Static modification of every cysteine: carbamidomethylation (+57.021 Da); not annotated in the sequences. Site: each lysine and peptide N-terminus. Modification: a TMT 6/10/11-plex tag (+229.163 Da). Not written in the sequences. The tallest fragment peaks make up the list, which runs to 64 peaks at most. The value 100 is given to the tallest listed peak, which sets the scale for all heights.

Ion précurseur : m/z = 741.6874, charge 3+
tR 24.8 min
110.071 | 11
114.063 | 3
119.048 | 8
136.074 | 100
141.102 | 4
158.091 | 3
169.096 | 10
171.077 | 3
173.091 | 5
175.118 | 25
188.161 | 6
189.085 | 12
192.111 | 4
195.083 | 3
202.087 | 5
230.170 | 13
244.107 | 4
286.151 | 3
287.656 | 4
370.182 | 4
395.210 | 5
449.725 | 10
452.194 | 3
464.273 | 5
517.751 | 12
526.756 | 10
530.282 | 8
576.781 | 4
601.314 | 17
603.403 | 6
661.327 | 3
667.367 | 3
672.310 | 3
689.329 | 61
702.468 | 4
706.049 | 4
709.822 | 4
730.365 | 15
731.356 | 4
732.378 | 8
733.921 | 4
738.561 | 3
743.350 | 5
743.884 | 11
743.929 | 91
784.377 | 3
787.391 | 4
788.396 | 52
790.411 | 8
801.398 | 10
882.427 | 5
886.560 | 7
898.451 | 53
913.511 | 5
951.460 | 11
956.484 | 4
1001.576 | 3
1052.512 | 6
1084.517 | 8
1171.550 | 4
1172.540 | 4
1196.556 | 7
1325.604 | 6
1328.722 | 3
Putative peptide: DTQDVYTSGEPAEAFHAR (confident)
Theoretical neutral mass: 2222.0443 Da | Bond coverage: 13 of 17 | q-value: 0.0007
Labelled peaks: 110.071 = imm. H; 136.074 = imm. Y; 141.102 = int. PA-28; 158.091 = y1-17; 169.096 = int. PA; 171.077 = int. TS-18; 175.118 = y1; 189.085 = int. TS; 192.111 = y3(2+); 230.170 = whole tag; 449.725 = y8(2+); 530.282 = y4; 601.314 = y5; 672.310 = b4-17; 689.329 = b4; 709.822 = y13-17(2+); 730.365 = y6; 784.377 = y7-17; 788.396 = b5; 801.398 = y7; 898.451 = y8; 951.460 = b6; 1052.512 = b7; 1084.517 = y10; 1171.550 = y11; 1196.556 = b9; 1325.604 = b10

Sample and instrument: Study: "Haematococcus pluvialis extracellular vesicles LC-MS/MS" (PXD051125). The sample: organism: Haematococcus pluvialis; material: extracellular vesicles from culture medium; treatment: high light (350 µmol/m2/s) and sodium acetate (45 mM) stress; extract: exosome protein extraction kit, tryptic peptides; method: TMT labelling, HPLC fractionation, LC-MS/MS. The proteins underwent trypsin digestion.